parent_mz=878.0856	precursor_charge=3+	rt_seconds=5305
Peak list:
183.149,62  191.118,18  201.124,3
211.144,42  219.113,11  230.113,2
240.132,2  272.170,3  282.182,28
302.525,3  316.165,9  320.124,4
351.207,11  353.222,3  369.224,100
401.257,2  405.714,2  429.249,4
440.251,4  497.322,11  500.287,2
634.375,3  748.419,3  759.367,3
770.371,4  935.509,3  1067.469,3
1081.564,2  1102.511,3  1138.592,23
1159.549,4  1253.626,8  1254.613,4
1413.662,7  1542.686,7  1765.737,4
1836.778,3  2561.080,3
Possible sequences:
* FAPLASAFGDIEC(+57.02)N(+0.98)GFWNHKPPR: secure, 99%
PTMs: carbamidomethylation on C13 and deamidation on N14 | Error: +0.8 ppm | Cleavages seen: 14 of 22 | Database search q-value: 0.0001 | Precursor neutral mass: 2631.235 Da | Order not shown by the fragments: F1-A2, S6-I11, F16-W17, P22-R23
Interpreted peaks:
183.149 internal PL-CO
191.118 a2
211.144 internal PL
219.113 b2
230.113 internal ASA
272.170 y2
282.182 internal APL
316.165 b3
320.124 internal FGD
369.224 y3
401.257 a4
429.249 b4
440.251 internal PLASA
497.322 y4
500.287 b5
634.375 y5
748.419 y6
1081.564 y8
1102.511 y19++
1138.592 y9
1253.626 y10
1413.662 y11
1542.686 y12

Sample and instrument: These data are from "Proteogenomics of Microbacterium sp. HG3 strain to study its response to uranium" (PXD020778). Species sampled: Microbacterium sp. Experimental condition: strain: HG3. Proteins were proteolysed with trypsin. Instrument = Q Exactive HF.